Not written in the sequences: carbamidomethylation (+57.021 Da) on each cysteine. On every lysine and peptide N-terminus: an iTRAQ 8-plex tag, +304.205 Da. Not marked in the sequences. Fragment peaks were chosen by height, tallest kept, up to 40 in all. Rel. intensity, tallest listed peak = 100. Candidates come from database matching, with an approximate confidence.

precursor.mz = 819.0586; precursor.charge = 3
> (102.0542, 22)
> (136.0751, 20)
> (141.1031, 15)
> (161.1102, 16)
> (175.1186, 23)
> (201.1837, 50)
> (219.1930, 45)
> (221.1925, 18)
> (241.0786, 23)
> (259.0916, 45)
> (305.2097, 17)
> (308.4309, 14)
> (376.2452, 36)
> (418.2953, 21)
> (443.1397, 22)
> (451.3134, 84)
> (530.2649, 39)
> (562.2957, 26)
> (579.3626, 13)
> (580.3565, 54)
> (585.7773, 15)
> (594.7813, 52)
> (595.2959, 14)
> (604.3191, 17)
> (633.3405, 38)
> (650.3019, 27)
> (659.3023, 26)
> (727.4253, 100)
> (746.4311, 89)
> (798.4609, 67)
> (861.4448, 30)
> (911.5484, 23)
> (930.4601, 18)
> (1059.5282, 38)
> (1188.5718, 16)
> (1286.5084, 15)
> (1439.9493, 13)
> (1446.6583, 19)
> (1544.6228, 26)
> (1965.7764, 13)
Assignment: AGEALDS[Phospho]EEEELAFEK (prob. 0.99)
Mods: phosphorylation on S7
Chemical formula: C89[13C]14H164N23[15N]2O41P
Mass error: -5.1 ppm
Precursor neutral mass: 2454.154 Da
Order not shown by the fragments: G2-E3, S7-E9
Fragment annotation: y1 at 451.3134; y2 at 580.3565; y3 at 727.4253; y4 at 798.4609; y5 at 911.5484; b1 at 376.2452; b3 at 562.2957; b4 at 633.3405; b5 at 746.4311; b6 at 861.4448; b9 at 1286.5084; b11 at 1544.6228; b7-H3PO4 at 930.4601; b8-H3PO4 at 1059.5282; b9-H3PO4 at 1188.5718; b11-H3PO4 at 1446.6583; internal EE-H2O at 241.0786; internal EE at 259.0916; immonium E at 102.0542; intact tag at 305.2097

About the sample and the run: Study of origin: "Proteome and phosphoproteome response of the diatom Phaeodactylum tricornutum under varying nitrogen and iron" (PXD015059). Species sampled: Phaeodactylum tricornutum. The sample: material: cells; fraction: fraction 4. Analysis was carried out on LTQ Orbitrap Velos.